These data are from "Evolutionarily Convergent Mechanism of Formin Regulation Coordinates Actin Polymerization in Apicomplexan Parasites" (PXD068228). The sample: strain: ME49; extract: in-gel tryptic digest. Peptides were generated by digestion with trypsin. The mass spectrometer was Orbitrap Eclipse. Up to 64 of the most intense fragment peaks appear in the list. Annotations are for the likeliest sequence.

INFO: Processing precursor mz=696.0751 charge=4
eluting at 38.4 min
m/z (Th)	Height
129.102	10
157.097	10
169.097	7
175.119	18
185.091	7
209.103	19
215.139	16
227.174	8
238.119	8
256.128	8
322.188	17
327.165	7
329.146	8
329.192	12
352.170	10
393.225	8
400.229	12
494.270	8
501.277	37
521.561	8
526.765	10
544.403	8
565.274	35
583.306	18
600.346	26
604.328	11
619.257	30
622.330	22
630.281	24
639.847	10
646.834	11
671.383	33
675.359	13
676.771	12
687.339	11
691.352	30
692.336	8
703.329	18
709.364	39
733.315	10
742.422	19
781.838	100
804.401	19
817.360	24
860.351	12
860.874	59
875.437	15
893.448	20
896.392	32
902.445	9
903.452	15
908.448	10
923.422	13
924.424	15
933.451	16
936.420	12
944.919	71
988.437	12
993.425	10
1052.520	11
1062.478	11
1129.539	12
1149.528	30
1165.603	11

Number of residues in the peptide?
A total of 27 residues.

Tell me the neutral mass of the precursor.
By the relation M = (m/z − 1.00728) × 4, M is 2780.271 Da.

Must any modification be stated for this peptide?
Yes. Present: carbamidomethylation on C19 and carbamidomethylation on C23.

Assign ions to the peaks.
y1 at 175.12, y5 at 703.33, y5++ at 352.17, y10++ at 619.26, y11++ at 676.77, y12++ at 733.32, y13++ at 781.84, y13+++ at 521.56, y14++ at 817.36, y15++ at 860.87, y16++ at 896.39, y17++ at 944.92, y17+++ at 630.28, y18++ at 988.44, b2 at 209.10, b3 at 322.19, b4 at 393.23, b5 at 494.27, b7 at 622.33, b8 at 709.36, b10 at 893.45, b8-H2O at 691.35, b10-H2O at 875.44, SP-CO internal at 157.10, PA internal at 169.10, SP internal at 185.09, ASP-H2O internal at 238.12, ASP internal at 256.13, PASA internal at 327.17

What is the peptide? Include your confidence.
1) AHIATGASPSPASAPLDSC[+57.0215]TADC[+57.0215]RPDR, 0.99
Likely also present: ASTSVTYTSGGGNC[+57.0215]AAVTAGPR [z=3] - y3 at 329.19, y4 at 400.23, y5 at 501.28, y6 at 600.35, y7 at 671.38, y8 at 742.42